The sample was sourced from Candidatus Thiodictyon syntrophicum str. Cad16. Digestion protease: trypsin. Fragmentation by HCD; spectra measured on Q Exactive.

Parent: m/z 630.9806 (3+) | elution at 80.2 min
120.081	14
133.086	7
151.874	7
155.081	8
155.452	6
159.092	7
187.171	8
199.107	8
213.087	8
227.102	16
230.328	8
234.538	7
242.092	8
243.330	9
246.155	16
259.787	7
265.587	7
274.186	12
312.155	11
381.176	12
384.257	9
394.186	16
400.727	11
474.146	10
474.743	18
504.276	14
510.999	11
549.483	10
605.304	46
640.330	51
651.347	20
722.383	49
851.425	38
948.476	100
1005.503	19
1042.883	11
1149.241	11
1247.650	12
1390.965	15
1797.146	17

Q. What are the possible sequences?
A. DPVSIGAM(ox)VGPEAFTEVR (confidence 0.99)

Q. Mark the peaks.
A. immonium F (120.081) | GP internal (155.081) | PE-28 internal (199.107) | b2 (213.087) | PE internal (227.102) | y2 (274.186) | b3 (312.155) | b4-18 (381.176) | y8(2+) (474.743) | y4 (504.276) | b7 (640.330) | y5 (651.347) | y6 (722.383) | y7 (851.425) | y8 (948.476) | y9 (1005.503)